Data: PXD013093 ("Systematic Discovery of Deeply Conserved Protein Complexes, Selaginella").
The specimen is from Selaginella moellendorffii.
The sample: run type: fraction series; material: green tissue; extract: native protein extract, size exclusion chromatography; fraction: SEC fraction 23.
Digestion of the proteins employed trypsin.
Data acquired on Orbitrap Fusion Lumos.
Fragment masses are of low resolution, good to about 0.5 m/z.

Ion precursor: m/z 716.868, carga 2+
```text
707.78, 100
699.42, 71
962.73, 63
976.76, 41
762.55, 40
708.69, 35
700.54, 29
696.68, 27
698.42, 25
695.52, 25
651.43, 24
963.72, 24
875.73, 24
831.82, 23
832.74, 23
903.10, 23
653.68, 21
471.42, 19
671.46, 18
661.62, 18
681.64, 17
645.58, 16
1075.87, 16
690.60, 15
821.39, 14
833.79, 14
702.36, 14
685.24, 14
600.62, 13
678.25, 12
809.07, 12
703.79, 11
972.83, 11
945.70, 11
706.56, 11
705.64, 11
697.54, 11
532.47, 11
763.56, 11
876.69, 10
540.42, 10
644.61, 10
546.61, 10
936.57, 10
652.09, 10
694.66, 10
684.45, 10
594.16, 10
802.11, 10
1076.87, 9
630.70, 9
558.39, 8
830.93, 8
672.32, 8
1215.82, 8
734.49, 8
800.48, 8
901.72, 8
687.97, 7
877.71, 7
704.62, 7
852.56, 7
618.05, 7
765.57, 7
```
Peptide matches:
* ASQALSITEANEAK (confident)
Modifications: none
Chemical formula: C59H101N17O24
Calculated mass: 1431.7205 Da
Bonds covered: 9 of 13
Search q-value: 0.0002
Measured neutral mass: 1431.721 Da
Stretches of unproven order: S2-A4, N11-E12, A13-K14
Fragment matches:
```text
707.78, 100 (parent-H2O++)
699.42, 71 (?)
962.73, 63 (y9)
976.76, 41 (?)
762.55, 40 (y7)
708.69, 35 (?)
700.54, 29 (?)
696.68, 27 (?)
698.42, 25 (?)
695.52, 25 (?)
651.43, 24 (?)
963.72, 24 (y9 isotope)
875.73, 24 (y8)
831.82, 23 (?)
832.74, 23 (?)
903.10, 23 (?)
653.68, 21 (b7-H2O)
471.42, 19 (b5)
671.46, 18 (b7)
661.62, 18 (y6)
681.64, 17 (y13++)
645.58, 16 (?)
1075.87, 16 (y10)
690.60, 15 (?)
821.39, 14 (?)
833.79, 14 (?)
702.36, 14 (?)
685.24, 14 (?)
600.62, 13 (?)
678.25, 12 (?)
809.07, 12 (?)
703.79, 11 (?)
972.83, 11 (b10)
945.70, 11 (y9-NH3)
706.56, 11 (?)
705.64, 11 (?)
697.54, 11 (?)
532.47, 11 (y5)
763.56, 11 (y7 isotope)
876.69, 10 (y8 isotope)
540.42, 10 (b6-H2O)
644.61, 10 (?)
546.61, 10 (?)
936.57, 10 (?)
652.09, 10 (?)
694.66, 10 (?)
684.45, 10 (?)
594.16, 10 (?)
802.11, 10 (?)
1076.87, 9 (y10 isotope)
630.70, 9 (?)
558.39, 8 (b6)
830.93, 8 (?)
672.32, 8 (b7 isotope)
1215.82, 8 (b12)
734.49, 8 (?)
800.48, 8 (?)
901.72, 8 (b9)
687.97, 7 (?)
877.71, 7 (?)
704.62, 7 (?)
852.56, 7 (?)
618.05, 7 (?)
765.57, 7 (?)
```